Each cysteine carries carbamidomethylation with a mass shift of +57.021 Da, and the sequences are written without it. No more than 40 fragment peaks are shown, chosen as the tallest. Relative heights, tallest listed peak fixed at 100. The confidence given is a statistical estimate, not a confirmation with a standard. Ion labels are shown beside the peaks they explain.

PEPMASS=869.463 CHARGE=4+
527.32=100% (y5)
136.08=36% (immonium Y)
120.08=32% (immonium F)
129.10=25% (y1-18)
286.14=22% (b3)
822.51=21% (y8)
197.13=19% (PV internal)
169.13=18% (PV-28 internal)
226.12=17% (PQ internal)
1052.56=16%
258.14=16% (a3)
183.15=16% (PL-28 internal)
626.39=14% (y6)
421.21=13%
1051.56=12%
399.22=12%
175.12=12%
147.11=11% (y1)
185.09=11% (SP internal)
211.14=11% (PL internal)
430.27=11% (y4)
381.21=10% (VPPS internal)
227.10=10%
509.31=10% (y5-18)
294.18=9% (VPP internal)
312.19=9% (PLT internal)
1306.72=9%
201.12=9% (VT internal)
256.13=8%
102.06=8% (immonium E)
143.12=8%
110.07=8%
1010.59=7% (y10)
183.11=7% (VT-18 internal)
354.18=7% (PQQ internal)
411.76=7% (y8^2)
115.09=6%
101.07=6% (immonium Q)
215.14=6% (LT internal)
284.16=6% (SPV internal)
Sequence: N[+0.9840]GIYPLTAFGLPRPQQPQQEEVTSPVVPPSVK, 60%; alternatively another sequence or form, 40%

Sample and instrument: Sampled organism(s): Homo sapiens. Sample conditions: strain: HUVEC (primary human umbilical vein endothelial cells); material: endothelial cells; treatment: interleukin 1-beta; extract: cytoplasmic fraction; method: Q Exactive, data-dependent acquisition, label-free. Proteins were subjected to digestion with trypsin. Precursor fragmentation: HCD.